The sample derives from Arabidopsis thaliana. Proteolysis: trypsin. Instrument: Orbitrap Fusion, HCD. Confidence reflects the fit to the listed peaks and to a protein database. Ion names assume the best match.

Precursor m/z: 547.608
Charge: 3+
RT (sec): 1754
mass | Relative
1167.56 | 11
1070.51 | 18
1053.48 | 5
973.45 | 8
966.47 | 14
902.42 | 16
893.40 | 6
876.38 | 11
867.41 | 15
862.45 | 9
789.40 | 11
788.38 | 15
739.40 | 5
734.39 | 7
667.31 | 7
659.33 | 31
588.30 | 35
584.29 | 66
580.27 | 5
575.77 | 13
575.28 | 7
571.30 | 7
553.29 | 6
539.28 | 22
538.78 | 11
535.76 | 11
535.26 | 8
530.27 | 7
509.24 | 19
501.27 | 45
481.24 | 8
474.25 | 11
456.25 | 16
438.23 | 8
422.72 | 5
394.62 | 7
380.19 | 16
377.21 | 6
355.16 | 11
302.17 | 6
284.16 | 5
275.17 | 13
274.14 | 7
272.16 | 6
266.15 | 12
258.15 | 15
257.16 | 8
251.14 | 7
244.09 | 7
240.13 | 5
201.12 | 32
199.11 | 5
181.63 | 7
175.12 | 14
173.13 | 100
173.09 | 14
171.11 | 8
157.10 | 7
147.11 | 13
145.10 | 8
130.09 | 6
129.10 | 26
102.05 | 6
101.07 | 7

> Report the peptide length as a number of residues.
Length: 16 residues.

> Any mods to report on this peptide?
No, there is none to report.

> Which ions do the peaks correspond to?
147.11 y1 +K | 275.17 y2 +Q | 501.27 y4 +PE | 251.14 y4^2 | 588.30 y5 +S | 659.33 y6 +A | 788.38 y7 +E | 902.42 y8 +N | 973.45 y9 +A | 1070.51 y10 +P | 535.76 y10^2 | 1167.56 y11 +P | 584.29 y11^2 | 201.12 b2 +TV | 302.17 b3 +T | 474.25 b5 +AT | 739.40 b8 +PPA | 129.10 y1-H2O | 130.09 y1-NH3 | 257.16 y2-H2O | 258.15 y2-NH3 | 1053.48 y10-NH3 | 575.28 y11-H2O^2 | 575.77 y11-NH3^2 | 284.16 b3-H2O | 456.25 b5-H2O | 553.29 b6-H2O | 173.13 a2 | 145.10 int(TA-CO) | 171.11 int(TP-CO) | 173.09 int(TA) | 199.11 int(TP) | 244.09 int(NE) | 266.15 int(PPA) | 272.16 int(VTA) | 274.14 int(TAT) | 355.16 int(PEQ) | 380.19 int(PPAN) | 509.24 int(PPANE) | 580.27 int(PPANEA) | 101.07 immonium Q | 102.05 immonium E

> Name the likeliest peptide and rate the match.
TVTATPPANEASPEQK
ID confidence: confident, 99%

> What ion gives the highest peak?
Identity of m/z 173.13: a2 - the first 2 residues (TV), charge 1+, minus CO.